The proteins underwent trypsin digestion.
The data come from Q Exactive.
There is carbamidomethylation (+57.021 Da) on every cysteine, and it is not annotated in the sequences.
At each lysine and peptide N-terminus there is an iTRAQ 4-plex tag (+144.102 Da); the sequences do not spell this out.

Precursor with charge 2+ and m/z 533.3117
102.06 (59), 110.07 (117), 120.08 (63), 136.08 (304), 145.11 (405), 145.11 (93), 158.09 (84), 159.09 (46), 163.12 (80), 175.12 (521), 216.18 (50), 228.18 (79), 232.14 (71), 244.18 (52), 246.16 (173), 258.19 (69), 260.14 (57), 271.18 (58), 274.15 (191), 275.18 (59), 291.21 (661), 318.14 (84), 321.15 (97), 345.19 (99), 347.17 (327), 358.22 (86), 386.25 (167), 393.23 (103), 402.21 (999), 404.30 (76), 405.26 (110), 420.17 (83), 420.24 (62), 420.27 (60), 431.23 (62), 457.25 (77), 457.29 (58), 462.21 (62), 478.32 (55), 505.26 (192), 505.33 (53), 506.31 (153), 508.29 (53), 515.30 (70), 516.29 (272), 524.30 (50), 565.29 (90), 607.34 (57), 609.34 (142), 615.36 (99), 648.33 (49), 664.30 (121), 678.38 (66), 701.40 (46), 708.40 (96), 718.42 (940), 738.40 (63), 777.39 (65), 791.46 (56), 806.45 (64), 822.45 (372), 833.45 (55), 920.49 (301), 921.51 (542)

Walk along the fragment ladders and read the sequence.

The 2+ precursor at m/z 533.3117 corresponds to a neutral mass of 1064.609 Da.

The y ladder begins at 19.018 (water plus a proton) and is read from the C-terminus:
y1 175.12: +156.10 = R
y? 508.29: +333.17 = a gap of unknown composition
y? 609.34: +101.05 = T
y? 708.40: +99.06 = V
y? 822.45: +114.05 = N
Interval from the last y ion to the full peptide (MH+): 243.17 = V with the terminal +144.10

b ions in order from the N-terminus, measured from a proton (1.007):
b1 244.18: +243.17 = V with the terminal +144.10
b2 358.22: +114.04 = N
b3 457.29: +99.07 = V
b5 615.36: +158.07 = possibly A + S, or G + T
Beyond the last b ion, up to the whole peptide (MH+, less water): 432.25 = possibly C(+57.02) + K(+144.10)

Joining the ladders at b 615.36 and y 508.29: 57.03 = G
Joining the ladders at b 615.36 and y 175.12: 276.14 = possibly L/I + Y

Sequence with mass gaps: VNVTG[gap 276.14]R.

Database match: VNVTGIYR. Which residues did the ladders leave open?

- IY: calculated 276.147, observed 276.14
Whole peptide: calculated 1064.610 Da, measured 1064.609.

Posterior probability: 99%
Annotated peaks:
ion	m/z
y(1) +R	175.12
y(4) +GIY	508.29
y(5) +T	609.34
y(6) +V	708.40
y(7) +N	822.45
b(1) +V	244.18
b(2) +N	358.22
b(3) +V	457.29
b(5) +TG	615.36
y(1)-NH3	158.09
y(2)-NH3	321.15
a(1)	216.18
parent-H2O(2+)	524.30
immonium Y	136.08
tag ion	145.11